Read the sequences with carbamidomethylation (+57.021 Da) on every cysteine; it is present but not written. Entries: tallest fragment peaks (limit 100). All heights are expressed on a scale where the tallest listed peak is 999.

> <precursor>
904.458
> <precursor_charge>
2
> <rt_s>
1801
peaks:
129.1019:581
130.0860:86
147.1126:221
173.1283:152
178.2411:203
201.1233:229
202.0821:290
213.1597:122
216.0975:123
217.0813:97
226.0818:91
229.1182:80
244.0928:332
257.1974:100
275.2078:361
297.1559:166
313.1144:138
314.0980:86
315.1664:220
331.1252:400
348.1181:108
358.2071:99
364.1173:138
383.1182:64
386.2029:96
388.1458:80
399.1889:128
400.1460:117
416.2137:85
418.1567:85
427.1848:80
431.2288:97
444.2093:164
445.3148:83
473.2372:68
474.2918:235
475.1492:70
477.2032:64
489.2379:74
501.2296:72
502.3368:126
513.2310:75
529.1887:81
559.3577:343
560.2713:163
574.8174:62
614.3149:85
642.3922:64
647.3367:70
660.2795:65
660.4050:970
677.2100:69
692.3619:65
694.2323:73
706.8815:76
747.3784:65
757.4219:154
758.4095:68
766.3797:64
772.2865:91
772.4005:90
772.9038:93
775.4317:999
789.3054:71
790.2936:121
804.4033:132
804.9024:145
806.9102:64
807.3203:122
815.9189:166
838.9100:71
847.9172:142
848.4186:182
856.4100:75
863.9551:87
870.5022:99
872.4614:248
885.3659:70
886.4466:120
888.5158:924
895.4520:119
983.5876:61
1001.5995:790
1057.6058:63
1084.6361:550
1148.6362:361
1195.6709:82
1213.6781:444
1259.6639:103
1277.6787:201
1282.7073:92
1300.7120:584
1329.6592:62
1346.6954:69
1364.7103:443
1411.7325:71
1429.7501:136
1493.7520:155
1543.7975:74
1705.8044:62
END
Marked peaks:
m/z 147.1126: y(1) +K
m/z 275.2078: y(2) +K
m/z 445.3148: y(4) +GI
m/z 502.3368: y(5) +G
m/z 559.3577: y(6) +G
m/z 660.4050: y(7) +T
m/z 775.4317: y(8) +D
m/z 888.5158: y(9) +L
m/z 1001.5995: y(10) +L
m/z 1148.6362: y(11) +M(ox)
m/z 574.8174: y(11)++
m/z 1277.6787: y(12) +E
m/z 1364.7103: y(13) +S
m/z 1493.7520: y(14) +E
m/z 747.3784: y(14)++
m/z 804.4033: y(15)++ +N
m/z 847.9172: y(16)++ +S
m/z 201.1233: b(2) +IS
m/z 315.1664: b(3) +N
m/z 444.2093: b(4) +E
m/z 660.2795: b(6) +SE
m/z 807.3203: b(7) +M(ox)
m/z 129.1019: y(1)-H2O
m/z 130.0860: y(1)-NH3
m/z 257.1974: y(2)-H2O
m/z 642.3922: y(7)-H2O
m/z 757.4219: y(8)-H2O
m/z 758.4095: y(8)-NH3
m/z 870.5022: y(9)-H2O
m/z 983.5876: y(10)-H2O
m/z 1084.6361: y(11)-CH4SO
m/z 1213.6781: y(12)-CH4SO
m/z 1259.6639: y(12)-H2O
m/z 1300.7120: y(13)-CH4SO
m/z 1346.6954: y(13)-H2O
m/z 1429.7501: y(14)-CH4SO
m/z 1543.7975: y(15)-CH4SO
m/z 772.4005: y(15)-CH4SO++
m/z 815.9189: y(16)-CH4SO++
m/z 838.9100: y(16)-H2O++
m/z 297.1559: b(3)-H2O
m/z 427.1848: b(4)-NH3
m/z 513.2310: b(5)-H2O
m/z 789.3054: b(7)-H2O
m/z 790.2936: b(7)-NH3
m/z 856.4100: b(8)-CH4SO
m/z 173.1283: a(2)
m/z 416.2137: a(4)
m/z 872.4614: parent-CH4SO++
m/z 895.4520: parent-H2O++
m/z 202.0821: int. SN
m/z 216.0975: int. TGG
m/z 217.0813: int. ES
m/z 226.0818: int. NE-H2O
m/z 229.1182: int. LD
m/z 244.0928: int. NE
m/z 313.1144: int. SNE-H2O
m/z 331.1252: int. SNE
m/z 364.1173: int. SEM(ox)
m/z 418.1567: int. SNES
m/z 477.2032: int. SEM(ox)L
m/z 489.2379: int. M(ox)LLD
m/z 772.9038: y(15)-CH4SO++ iso1
m/z 804.9024: y(15)++ iso1
m/z 848.4186: y(16)++ iso1
Suggested sequence: ISNESEM(ox)LLDTGGGIKK
Certainty: secure
Modified residues: oxidation on M7; Elemental formula: C75H130N20O29S; Calculated mass: 1806.9033 Da; Intensity explained: 81%; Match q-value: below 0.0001; Measured neutral mass: 1806.901 Da; Order not shown by the fragments: G14-I15

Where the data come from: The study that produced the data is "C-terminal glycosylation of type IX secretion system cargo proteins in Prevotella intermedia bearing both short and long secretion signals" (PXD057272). Derived from Prevotella intermedia ATCC 25611 = DSM 20706. Sample conditions: strain: ATCC 25611; medium: brain-heart infusion and tryptic soy broth with hemin, vitamin K and cysteine; time: 24 h growth. The proteins underwent trypsin digestion. The mass spectrometer used for acquisition was Orbitrap Fusion Lumos.